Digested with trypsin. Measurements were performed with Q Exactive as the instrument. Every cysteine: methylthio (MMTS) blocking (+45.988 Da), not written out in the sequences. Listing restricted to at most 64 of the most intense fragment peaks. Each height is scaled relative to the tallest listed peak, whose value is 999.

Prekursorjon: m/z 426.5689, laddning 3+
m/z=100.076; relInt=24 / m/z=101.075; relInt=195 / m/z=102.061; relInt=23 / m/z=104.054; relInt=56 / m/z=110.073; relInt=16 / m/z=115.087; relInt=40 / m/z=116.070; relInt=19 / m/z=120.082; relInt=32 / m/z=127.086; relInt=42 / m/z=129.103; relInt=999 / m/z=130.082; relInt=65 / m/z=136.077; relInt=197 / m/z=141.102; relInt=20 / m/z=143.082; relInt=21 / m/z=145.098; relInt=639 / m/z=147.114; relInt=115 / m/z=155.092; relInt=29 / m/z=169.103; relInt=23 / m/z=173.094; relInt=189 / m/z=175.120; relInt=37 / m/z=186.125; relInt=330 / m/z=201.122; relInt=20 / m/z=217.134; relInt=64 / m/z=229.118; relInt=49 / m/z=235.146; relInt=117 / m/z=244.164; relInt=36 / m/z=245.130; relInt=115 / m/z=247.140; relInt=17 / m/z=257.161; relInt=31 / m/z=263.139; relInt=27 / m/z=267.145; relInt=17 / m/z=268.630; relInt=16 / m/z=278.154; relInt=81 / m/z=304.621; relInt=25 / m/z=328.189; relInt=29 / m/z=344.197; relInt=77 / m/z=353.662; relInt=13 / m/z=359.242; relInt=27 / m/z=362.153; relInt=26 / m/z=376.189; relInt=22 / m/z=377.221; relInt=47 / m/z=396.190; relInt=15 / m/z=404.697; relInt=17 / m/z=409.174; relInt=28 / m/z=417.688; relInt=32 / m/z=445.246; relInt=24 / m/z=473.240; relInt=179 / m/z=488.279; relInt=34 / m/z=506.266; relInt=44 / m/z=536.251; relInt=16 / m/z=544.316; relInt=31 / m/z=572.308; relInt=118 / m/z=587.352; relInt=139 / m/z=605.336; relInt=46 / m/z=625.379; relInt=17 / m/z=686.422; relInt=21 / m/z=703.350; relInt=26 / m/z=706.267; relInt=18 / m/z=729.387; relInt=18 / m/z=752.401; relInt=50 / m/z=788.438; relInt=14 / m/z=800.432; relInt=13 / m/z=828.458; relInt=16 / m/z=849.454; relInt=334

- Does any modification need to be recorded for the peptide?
  Nope.

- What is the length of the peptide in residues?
  12 amino acid residues.

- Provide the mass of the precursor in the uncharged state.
  Result 1276.685 Da; calc: (m/z − 1.00728) × 3.

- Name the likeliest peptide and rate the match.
    TAAGKPFVEVMK (almost certain)

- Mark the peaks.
  104.05 → imm M
120.08 → imm F
129.10 → y1-H2O
145.10 → a2
147.11 → y1
173.09 → b2
257.16 → int. AGK
278.15 → y2
328.19 → int. VEV
344.20 → int. PFV
376.19 → int. FVE
377.22 → y3
473.24 → int. PFVE
506.27 → y4
572.31 → int. PFVEV
605.34 → y5
703.35 → int. PFVEVM
752.40 → y6
849.45 → y7

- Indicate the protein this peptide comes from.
  Fructose-bisphosphate aldolase (Q38JJ4), residues 83 to 94 (not unique: other genes encoding it, 2).

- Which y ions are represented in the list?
  y1, y2, y3, y4, y5, y6 and y7.

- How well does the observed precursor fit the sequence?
  Calc. m/z 426.5689, error -0.1 ppm.

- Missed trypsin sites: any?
  It has none.